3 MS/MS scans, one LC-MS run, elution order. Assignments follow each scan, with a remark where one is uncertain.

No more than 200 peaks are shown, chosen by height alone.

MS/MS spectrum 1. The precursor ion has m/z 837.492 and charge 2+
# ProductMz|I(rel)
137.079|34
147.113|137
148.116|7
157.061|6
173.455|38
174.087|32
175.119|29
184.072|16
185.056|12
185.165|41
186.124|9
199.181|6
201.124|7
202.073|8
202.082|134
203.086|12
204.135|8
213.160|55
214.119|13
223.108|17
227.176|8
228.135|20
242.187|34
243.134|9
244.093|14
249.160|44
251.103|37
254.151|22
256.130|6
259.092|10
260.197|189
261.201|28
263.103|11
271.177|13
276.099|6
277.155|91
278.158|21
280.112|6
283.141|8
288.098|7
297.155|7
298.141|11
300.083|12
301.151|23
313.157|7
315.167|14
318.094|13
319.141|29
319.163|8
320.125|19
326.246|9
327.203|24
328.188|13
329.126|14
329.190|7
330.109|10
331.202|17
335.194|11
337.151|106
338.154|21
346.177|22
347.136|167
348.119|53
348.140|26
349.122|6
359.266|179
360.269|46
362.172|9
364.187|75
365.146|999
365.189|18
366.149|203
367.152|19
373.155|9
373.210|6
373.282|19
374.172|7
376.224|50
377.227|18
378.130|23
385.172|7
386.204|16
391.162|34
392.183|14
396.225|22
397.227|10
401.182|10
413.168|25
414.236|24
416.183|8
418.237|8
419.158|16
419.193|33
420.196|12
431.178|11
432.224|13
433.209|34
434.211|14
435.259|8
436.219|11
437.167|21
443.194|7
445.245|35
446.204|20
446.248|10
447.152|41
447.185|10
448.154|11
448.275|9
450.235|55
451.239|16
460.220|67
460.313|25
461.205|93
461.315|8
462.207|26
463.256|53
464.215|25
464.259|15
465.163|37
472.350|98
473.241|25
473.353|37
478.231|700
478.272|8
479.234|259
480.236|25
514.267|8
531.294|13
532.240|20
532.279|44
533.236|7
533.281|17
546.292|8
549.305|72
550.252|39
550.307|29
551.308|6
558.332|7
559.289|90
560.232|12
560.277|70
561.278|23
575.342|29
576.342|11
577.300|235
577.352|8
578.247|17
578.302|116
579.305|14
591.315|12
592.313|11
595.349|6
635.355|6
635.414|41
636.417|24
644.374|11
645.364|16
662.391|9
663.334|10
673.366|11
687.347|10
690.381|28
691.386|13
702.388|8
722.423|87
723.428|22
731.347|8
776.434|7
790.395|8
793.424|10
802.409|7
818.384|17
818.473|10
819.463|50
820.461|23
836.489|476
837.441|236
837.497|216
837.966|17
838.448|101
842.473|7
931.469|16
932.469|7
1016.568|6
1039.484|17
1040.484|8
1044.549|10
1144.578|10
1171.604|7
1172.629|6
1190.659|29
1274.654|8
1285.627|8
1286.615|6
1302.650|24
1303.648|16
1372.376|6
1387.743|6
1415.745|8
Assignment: unidentified
Neutral mass: 1672.969 Da

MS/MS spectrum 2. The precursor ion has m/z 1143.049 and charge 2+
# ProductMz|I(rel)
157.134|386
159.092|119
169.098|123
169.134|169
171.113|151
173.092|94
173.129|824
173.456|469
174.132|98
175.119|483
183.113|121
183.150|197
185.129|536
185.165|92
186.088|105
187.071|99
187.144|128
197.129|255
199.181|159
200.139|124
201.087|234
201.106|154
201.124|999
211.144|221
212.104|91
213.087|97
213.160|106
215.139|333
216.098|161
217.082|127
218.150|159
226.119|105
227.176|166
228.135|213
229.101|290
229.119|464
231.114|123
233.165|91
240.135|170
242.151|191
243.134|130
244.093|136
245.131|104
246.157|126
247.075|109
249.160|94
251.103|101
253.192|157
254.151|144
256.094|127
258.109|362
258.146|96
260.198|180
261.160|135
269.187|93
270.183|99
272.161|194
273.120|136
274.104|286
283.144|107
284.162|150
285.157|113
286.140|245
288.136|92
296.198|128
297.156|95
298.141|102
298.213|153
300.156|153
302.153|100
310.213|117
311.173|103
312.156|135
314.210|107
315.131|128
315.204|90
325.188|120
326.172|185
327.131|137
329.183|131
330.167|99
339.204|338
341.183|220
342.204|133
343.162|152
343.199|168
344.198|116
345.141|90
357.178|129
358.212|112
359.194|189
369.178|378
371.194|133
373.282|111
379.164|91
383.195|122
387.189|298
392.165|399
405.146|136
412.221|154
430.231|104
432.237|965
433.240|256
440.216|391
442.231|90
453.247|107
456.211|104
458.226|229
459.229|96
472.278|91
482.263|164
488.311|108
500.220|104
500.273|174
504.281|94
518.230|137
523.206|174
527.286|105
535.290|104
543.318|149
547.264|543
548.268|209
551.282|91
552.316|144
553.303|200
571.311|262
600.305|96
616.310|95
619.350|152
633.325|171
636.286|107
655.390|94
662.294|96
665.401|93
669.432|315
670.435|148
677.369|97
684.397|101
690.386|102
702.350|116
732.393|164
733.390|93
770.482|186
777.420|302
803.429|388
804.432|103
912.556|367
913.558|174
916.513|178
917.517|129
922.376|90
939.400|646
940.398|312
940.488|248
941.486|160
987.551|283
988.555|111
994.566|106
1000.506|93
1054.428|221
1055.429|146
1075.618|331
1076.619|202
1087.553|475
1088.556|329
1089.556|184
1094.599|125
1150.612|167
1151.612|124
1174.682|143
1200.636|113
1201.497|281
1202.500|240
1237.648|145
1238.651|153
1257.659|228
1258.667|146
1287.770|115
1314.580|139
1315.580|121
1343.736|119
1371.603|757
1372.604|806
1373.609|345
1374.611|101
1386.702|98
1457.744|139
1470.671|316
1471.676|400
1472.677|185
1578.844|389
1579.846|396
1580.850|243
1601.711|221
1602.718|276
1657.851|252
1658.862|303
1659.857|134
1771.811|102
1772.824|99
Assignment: unassigned
Neutral mass: 2284.083 Da

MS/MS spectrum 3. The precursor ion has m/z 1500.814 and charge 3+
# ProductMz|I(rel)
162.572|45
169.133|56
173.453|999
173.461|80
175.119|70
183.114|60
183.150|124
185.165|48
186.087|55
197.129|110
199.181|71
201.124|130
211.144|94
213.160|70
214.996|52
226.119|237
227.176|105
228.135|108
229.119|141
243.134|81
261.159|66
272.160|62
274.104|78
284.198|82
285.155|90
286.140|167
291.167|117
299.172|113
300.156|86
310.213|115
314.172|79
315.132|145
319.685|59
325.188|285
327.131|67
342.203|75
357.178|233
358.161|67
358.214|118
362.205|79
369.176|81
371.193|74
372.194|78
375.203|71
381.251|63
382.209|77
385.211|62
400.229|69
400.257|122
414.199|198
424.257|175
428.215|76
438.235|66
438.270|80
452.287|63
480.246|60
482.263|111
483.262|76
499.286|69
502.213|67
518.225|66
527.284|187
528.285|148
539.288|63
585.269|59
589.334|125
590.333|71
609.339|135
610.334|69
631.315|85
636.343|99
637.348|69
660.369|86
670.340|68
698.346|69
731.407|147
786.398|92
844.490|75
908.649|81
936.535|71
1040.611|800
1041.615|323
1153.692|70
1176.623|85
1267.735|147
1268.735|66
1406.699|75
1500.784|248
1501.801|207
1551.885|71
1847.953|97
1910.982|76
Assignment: not identified
Neutral mass: 4499.420 Da

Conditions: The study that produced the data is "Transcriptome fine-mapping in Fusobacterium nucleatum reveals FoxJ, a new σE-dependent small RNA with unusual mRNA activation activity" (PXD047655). The sample derives from Fusobacterium nucleatum subsp. nucleatum ATCC 23726. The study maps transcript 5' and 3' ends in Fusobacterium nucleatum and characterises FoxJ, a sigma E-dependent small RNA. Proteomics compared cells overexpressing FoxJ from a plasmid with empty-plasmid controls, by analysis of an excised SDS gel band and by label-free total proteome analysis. Sample conditions: strain: ATCC 23726; material: cells; genome: NZ_CP028109.1. The digestion used trypsin. Acquisition: HCD on Orbitrap Fusion.